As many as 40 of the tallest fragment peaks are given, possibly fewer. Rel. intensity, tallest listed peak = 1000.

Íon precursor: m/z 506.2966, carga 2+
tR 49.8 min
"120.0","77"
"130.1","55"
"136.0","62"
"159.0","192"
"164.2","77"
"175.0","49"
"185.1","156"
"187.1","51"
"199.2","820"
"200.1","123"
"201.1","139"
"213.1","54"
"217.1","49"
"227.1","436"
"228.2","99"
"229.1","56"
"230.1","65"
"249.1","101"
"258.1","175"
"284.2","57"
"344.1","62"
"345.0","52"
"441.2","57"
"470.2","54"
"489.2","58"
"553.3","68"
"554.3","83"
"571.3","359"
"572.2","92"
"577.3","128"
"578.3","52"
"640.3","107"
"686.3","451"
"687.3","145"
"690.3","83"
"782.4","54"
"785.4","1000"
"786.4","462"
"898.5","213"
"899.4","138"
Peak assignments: 185.1 (y1), 284.2 (y2), 470.2 (y3), 571.3 (y4), 686.3 (y5), 785.4 (y6), 898.5 (y7), 227.1 (b2), 441.2 (b4), 553.3 (y4-H2O), 554.3 (y4-NH3), 199.2 (a2), 159.0 (immonium W), 572.2 (y4 13C), 687.3 (y5 13C), 786.4 (y6 13C), 899.4 (y7 13C)
Best match: ILVDTWVR(+10.01)
Chance of being right: 99%
Modifications: a heavy SILAC label on R8
Formula: C41[13C]6H76N8[15N]4O12
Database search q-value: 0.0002
Precursor neutral mass: 1010.579 Da
Residues whose order the peaks leave open: none

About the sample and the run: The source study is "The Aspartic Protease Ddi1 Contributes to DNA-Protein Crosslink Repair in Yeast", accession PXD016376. The origin of the sample is Saccharomyces cerevisiae. Experimental condition: material: chromatin fraction. Protease used: trypsin. Spectra were recorded on Orbitrap Fusion using HCD fragmentation. The fragment scans are low resolution (about ±0.5 m/z).